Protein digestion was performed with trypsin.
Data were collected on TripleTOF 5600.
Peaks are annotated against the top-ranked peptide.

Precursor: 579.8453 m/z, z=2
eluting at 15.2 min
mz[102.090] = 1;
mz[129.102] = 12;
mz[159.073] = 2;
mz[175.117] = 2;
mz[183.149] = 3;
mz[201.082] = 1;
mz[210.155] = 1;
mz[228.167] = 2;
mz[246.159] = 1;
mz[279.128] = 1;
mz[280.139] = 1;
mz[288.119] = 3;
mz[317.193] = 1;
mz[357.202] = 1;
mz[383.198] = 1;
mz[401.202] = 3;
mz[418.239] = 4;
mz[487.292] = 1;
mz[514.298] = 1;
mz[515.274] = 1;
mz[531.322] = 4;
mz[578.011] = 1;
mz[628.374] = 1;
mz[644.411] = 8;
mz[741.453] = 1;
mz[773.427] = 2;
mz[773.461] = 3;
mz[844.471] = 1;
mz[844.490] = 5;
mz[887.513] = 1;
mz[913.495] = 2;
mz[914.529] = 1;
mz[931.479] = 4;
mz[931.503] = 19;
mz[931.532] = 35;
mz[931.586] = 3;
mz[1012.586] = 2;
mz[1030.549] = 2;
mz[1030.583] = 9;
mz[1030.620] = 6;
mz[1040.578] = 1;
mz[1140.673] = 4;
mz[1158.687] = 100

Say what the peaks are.
175.117  y1 +R
246.159  y2 +A
317.193  y3 +A
418.239  y4 +T
531.322  y5 +I
644.411  y6 +L
773.461  y7 +E
844.490  y8 +A
931.532  y9 +S
1030.583  y10 +V
228.167  b2 +KV
515.274  b5 +SAE
628.374  b6 +L
741.453  b7 +I
514.298  y5-NH3
913.495  y9-H2O
1012.586  y10-H2O
487.292  a5
1158.687  p
288.119  SAE internal
401.202  SAEL internal

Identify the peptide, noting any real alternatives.
#1 KVSAELITAAR: almost certain, 99%

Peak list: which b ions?
b2, b5, b6 and b7.